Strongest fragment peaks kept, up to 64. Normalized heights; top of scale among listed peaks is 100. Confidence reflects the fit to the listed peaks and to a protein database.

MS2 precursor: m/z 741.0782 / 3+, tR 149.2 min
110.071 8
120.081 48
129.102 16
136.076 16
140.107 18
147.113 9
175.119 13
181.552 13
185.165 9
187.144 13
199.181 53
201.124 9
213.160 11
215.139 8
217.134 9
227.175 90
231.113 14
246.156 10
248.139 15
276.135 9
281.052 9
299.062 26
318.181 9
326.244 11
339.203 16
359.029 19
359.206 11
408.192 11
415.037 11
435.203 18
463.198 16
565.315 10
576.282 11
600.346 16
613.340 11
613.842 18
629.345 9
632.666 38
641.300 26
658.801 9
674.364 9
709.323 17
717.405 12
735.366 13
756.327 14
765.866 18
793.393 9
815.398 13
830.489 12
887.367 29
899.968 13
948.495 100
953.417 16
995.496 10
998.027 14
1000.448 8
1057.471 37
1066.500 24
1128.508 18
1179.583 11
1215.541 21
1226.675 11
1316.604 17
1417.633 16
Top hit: LLVPGK(prop)IQHILC(cam)TGNLC(cam)TK - strong, 85%
Modifications: propionylation on K6, carbamidomethylation on C12 and carbamidomethylation on C17
Chemical formula: C98H169N27O27S2
Theoretical neutral mass: 2220.2123 Da
Bond coverage: 9 of 18
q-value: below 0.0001
Protein match: Vacuolar protein sorting-associated protein 29 (VPS29, Q9UBQ0)
Taxon: Homo sapiens
Observed mass: 2220.213 Da
Order not fixed by the main ion series: G5-H9, T13-L16, C17-T18
Labelled peaks:
110.071 8 immonium H
120.081 48 none
129.102 16 y1-H2O
136.076 16 none
140.107 18 none
147.113 9 y1
175.119 13 none
181.552 13 none
185.165 9 none
187.144 13 none
199.181 53 a2
201.124 9 none
213.160 11 none
215.139 8 none
217.134 9 none
227.175 90 b2
231.113 14 none
246.156 10 none
248.139 15 none
276.135 9 none
281.052 9 none
299.062 26 none
318.181 9 none
326.244 11 b3
339.203 16 internal PGK(prop)
359.029 19 none
359.206 11 none
408.192 11 y3
415.037 11 none
435.203 18 none
463.198 16 none
565.315 10 none
576.282 11 none
600.346 16 none
613.340 11 none
613.842 18 none
629.345 9 none
632.666 38 y16+++
641.300 26 none
658.801 9 none
674.364 9 none
709.323 17 none
717.405 12 internal PGK(prop)IQH
735.366 13 none
756.327 14 none
765.866 18 none
793.393 9 y7
815.398 13 none
830.489 12 none
887.367 29 none
899.968 13 y15++
948.495 100 y16++
953.417 16 y8
995.496 10 none
998.027 14 y17++
1000.448 8 none
1057.471 37 none
1066.500 24 y9
1128.508 18 none
1179.583 11 y10
1215.541 21 none
1226.675 11 none
1316.604 17 none
1417.633 16 none

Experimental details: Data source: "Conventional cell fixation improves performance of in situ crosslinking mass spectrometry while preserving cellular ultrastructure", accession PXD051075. Species listed for the study: Escherichia coli and Homo sapiens. Experimental condition: strain: A549; material: cells; treatment: no fixation; dose: 1 mM labeling reagent; time: 30 min labeling; medium: Ham's F-12K with 10% FBS. Digest: trypsin. Instrument = Orbitrap Eclipse; fragmentation = HCD.